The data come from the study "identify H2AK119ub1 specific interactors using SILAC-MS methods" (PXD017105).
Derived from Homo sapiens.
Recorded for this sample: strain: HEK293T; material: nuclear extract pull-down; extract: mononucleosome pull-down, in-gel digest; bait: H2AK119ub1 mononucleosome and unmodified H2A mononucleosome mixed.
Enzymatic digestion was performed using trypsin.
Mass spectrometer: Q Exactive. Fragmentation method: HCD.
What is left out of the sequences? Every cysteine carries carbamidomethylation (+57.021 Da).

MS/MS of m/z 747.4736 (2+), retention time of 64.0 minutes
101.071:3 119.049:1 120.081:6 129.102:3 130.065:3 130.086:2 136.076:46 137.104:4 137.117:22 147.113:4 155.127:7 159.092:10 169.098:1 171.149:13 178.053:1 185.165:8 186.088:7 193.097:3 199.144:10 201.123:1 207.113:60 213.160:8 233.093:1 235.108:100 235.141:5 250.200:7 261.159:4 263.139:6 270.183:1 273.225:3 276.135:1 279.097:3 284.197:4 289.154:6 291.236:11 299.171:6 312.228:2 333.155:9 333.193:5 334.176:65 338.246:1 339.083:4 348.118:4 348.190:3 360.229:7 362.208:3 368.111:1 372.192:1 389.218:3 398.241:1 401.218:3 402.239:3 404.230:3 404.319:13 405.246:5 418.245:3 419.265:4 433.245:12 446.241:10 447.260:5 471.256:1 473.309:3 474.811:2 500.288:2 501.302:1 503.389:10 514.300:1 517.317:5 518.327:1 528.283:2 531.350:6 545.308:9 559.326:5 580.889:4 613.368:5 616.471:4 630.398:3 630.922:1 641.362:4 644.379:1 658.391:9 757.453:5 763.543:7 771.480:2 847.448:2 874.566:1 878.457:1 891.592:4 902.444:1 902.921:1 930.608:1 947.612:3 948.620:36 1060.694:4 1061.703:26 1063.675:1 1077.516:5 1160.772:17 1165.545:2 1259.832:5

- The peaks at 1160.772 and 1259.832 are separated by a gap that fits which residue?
  The residue mass of valine (V) is 99.068, which matches the gap of 99.060.

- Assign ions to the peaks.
  155.127 = y1 | 291.236 = y2 | 404.319 = y3 | 503.389 = y4 | 616.471 = y5 | 763.543 = y6 | 891.592 = y7 | 948.620 = y8 | 474.811 = y8^2 | 1061.703 = y9 | 531.350 = y9^2 | 1160.772 = y10 | 580.889 = y10^2 | 1259.832 = y11 | 235.108 = b2 | 334.176 = b3 | 433.245 = b4 | 137.117 = y1-H2O | 273.225 = y2-H2O | 874.566 = y7-NH3 | 207.113 = a2 | 405.246 = a4 | 171.149 = int VV-CO | 185.165 = int VL-CO | 186.088 = int GQ | 199.144 = int VV | 213.160 = int VL | 235.141 = int YV-CO | 250.200 = int LK(+8) | 261.159 = int FL | 263.139 = int YV | 270.183 = int VLG | 276.135 = int QF | 299.171 = int LGQ | 312.228 = int VVL | 333.155 = int GQF | 360.229 = int FLV | 362.208 = int YVV | 389.218 = int QFL | 398.241 = int VLGQ | 446.241 = int LGQF | 473.309 = int FLVL | 101.071 = immonium Q | 120.081 = immonium F | 136.076 = immonium Y

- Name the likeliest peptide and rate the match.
  AYVVLGQFLVLK(+8)K(+8) (confidence 0.99)

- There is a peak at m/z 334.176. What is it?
  Assignment for m/z 334.176: b3, i.e. the first 3 residues (AYV), charge 1+.